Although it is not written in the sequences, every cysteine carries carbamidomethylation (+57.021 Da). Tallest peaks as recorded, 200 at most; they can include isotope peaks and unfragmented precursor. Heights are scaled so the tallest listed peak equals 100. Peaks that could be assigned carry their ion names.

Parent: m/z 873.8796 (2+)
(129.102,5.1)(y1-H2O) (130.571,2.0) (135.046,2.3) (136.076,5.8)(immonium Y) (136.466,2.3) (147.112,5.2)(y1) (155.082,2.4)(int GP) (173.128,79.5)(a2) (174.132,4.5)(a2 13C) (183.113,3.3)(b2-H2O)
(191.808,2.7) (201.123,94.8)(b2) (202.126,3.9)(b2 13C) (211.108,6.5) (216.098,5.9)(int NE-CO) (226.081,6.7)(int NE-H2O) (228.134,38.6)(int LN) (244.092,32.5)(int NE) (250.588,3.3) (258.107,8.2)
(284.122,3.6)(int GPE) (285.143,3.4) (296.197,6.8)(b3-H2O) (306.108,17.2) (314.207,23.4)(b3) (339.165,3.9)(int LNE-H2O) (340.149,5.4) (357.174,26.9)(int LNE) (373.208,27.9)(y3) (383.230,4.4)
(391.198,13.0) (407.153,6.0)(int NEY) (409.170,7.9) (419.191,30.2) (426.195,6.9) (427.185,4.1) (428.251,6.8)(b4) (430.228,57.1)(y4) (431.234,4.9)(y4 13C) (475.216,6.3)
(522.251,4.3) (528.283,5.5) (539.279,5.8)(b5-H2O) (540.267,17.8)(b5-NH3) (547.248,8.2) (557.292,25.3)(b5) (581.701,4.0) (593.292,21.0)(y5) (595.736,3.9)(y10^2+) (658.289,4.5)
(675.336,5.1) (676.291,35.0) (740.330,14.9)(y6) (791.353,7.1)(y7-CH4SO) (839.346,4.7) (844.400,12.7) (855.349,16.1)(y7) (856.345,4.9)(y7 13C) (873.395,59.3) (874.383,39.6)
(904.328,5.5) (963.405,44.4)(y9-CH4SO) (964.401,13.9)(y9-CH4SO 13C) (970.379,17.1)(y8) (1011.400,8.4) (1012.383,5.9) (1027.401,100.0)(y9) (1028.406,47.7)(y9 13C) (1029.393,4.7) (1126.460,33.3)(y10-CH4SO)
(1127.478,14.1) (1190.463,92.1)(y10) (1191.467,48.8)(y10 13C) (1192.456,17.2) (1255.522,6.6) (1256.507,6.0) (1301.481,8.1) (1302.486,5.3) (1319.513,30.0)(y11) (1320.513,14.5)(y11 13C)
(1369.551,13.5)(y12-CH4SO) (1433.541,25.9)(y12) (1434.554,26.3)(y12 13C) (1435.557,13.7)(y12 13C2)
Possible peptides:
1) SLLNEYGDDM[Oxidation]YGPEK [0.99]
Modifications: oxidation on M10
Matched intensity: 74%
Bonds covered: 12 of 14
Protein: THUMP domain-containing protein 1 (THUMPD1, Q9NXG2)
Organism: Homo sapiens

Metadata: The sample was prepared from Homo sapiens. How were the ions fragmented? By HCD.